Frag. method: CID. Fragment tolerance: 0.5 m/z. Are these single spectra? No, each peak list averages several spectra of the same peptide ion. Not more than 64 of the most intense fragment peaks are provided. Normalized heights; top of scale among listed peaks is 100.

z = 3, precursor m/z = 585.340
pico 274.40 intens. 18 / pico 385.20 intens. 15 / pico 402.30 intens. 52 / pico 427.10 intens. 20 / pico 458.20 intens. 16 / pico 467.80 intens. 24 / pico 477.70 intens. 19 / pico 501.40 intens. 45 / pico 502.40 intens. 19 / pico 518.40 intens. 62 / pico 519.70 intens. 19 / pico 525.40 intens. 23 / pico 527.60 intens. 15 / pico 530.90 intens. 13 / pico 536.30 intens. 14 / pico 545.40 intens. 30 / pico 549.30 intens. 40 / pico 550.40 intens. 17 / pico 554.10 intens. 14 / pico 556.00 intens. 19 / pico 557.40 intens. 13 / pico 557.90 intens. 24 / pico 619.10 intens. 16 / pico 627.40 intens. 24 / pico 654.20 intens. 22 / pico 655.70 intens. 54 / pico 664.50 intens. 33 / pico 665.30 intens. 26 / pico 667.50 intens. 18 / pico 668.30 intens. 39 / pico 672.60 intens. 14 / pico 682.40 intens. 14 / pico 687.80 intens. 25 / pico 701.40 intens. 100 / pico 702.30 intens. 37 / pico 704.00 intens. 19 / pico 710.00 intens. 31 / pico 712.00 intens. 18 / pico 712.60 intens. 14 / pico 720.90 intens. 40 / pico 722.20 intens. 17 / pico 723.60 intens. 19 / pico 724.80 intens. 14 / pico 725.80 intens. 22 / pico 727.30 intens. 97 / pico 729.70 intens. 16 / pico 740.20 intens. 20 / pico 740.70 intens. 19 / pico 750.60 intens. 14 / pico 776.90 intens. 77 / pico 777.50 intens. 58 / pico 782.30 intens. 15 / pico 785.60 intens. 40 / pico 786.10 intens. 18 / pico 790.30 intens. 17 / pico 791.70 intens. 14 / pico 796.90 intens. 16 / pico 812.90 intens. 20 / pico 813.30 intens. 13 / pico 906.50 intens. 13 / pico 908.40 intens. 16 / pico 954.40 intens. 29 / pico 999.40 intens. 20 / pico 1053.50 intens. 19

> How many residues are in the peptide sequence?
Number of residues: 16.

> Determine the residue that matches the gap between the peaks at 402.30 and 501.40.
Peak-to-peak difference 99.10; matches valine (V), residue mass 99.07.

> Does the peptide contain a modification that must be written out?
Nope.

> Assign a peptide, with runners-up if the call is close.
#1 ALELPTLDTVLSVQVR (99%)

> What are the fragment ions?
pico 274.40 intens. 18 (?) / pico 385.20 intens. 15 (y(3)-NH3) / pico 402.30 intens. 52 (y(3)) / pico 427.10 intens. 20 (b(4) or b(8)++) / pico 458.20 intens. 16 (?) / pico 467.80 intens. 24 (?) / pico 477.70 intens. 19 (b(9)++) / pico 501.40 intens. 45 (y(4)) / pico 502.40 intens. 19 (y(4) iso1) / pico 518.40 intens. 62 (b(10)-H2O++) / pico 519.70 intens. 19 (?) / pico 525.40 intens. 23 (?) / pico 527.60 intens. 15 (b(10)++) / pico 530.90 intens. 13 (?) / pico 536.30 intens. 14 (?) / pico 545.40 intens. 30 (?) / pico 549.30 intens. 40 (?) / pico 550.40 intens. 17 (?) / pico 554.10 intens. 14 (?) / pico 556.00 intens. 19 (?) / pico 557.40 intens. 13 (?) / pico 557.90 intens. 24 (?) / pico 619.10 intens. 16 (?) / pico 627.40 intens. 24 (b(12)++) / pico 654.20 intens. 22 (?) / pico 655.70 intens. 54 (?) / pico 664.50 intens. 33 (y(12)++) / pico 665.30 intens. 26 (?) / pico 667.50 intens. 18 (?) / pico 668.30 intens. 39 (?) / pico 672.60 intens. 14 (?) / pico 682.40 intens. 14 (?) / pico 687.80 intens. 25 (?) / pico 701.40 intens. 100 (y(6)) / pico 702.30 intens. 37 (y(6) iso1) / pico 704.00 intens. 19 (?) / pico 710.00 intens. 31 (?) / pico 712.00 intens. 18 (?) / pico 712.60 intens. 14 (?) / pico 720.90 intens. 40 (y(13)++) / pico 722.20 intens. 17 (?) / pico 723.60 intens. 19 (?) / pico 724.80 intens. 14 (?) / pico 725.80 intens. 22 (?) / pico 727.30 intens. 97 (?) / pico 729.70 intens. 16 (?) / pico 740.20 intens. 20 (?) / pico 740.70 intens. 19 (?) / pico 750.60 intens. 14 (?) / pico 776.90 intens. 77 (?) / pico 777.50 intens. 58 (?) / pico 782.30 intens. 15 (?) / pico 785.60 intens. 40 (y(14)++) / pico 786.10 intens. 18 (?) / pico 790.30 intens. 17 (?) / pico 791.70 intens. 14 (?) / pico 796.90 intens. 16 (?) / pico 812.90 intens. 20 (?) / pico 813.30 intens. 13 (?) / pico 906.50 intens. 13 (?) / pico 908.40 intens. 16 (?) / pico 954.40 intens. 29 (b(9)) / pico 999.40 intens. 20 (?) / pico 1053.50 intens. 19 (b(10))

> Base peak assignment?
m/z 701.40 is assigned as y(6), that is, the last 6 residues (LSVQVR), charge 1+.

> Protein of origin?
Uncharacterized protein C4.03c (SPBC4.03c, Q9USS7), residues 813 to 828.

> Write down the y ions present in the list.
y3, y4, y6, y12, y13 and y14.

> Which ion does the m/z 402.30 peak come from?
m/z: 402.30 | Ion: y(3) | Description: the last 3 residues (QVR), charge 1+